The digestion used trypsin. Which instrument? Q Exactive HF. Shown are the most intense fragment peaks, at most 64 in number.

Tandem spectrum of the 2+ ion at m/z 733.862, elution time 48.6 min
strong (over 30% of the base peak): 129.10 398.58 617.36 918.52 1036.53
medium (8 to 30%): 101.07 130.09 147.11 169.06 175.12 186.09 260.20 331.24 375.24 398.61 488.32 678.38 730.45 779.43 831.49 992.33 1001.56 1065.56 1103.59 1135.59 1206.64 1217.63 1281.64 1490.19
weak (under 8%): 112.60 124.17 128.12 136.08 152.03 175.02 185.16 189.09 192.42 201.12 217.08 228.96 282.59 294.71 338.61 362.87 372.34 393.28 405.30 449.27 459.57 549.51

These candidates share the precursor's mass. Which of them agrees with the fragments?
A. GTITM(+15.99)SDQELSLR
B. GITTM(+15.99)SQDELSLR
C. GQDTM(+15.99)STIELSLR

C.

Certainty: 99%
Peak annotations:
m/z 175.12: y1
m/z 375.24: y3
m/z 488.32: y4
m/z 617.36: y5
m/z 730.45: y6
m/z 831.49: y7
m/z 918.52: y8
m/z 1065.56: y9
m/z 1281.64: y11
m/z 186.09: b2
m/z 1001.56: y9-CH4SO
m/z 1217.63: y11-CH4SO
m/z 169.06: b2-NH3
m/z 101.07: Imm-Q